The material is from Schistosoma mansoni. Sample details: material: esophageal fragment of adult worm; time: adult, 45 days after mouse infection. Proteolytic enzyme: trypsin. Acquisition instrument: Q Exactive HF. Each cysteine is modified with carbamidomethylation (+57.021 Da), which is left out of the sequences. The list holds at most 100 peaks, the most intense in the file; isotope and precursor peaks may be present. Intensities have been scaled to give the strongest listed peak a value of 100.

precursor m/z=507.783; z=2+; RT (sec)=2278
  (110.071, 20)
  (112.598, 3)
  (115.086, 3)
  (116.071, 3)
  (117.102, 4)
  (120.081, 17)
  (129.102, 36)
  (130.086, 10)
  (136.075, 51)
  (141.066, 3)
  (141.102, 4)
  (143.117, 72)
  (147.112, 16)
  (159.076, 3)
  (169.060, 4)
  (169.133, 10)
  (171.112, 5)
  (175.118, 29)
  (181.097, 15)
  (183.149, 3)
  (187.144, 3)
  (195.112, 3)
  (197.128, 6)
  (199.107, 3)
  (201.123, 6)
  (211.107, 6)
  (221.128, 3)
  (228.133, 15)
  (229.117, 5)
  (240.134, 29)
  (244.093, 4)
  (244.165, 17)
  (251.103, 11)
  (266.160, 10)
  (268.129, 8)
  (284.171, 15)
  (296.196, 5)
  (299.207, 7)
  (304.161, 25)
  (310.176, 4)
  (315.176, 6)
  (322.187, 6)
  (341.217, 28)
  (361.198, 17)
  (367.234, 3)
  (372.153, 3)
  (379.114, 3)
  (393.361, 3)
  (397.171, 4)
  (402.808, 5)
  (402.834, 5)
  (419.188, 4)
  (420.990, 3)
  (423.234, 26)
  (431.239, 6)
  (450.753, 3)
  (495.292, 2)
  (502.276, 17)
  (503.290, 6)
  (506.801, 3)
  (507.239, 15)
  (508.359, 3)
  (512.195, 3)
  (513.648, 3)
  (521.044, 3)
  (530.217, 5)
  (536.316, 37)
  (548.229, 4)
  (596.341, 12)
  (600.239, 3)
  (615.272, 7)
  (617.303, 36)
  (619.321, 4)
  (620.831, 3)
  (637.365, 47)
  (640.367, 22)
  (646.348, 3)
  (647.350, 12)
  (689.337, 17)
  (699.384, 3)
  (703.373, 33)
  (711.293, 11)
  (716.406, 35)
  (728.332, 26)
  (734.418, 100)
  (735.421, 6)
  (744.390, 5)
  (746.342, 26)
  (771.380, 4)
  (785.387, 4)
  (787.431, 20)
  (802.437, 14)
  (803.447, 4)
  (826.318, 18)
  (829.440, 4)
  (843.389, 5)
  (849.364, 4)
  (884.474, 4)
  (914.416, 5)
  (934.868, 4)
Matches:
  VQFPTTPPK (0.90)
PTMs: none | Elemental formula: C48H75N11O13 | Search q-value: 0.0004 | Neutral mass: 1013.551 Da
Ion assignments: {"120.081": "F immonium", "129.102": "y1-H2O", "130.086": "y1-NH3", "147.112": "y1", "211.107": "b2-NH3", "228.133": "b2", "244.165": "y2", "341.217": "y3", "640.367": "y6", "787.431": "y7"}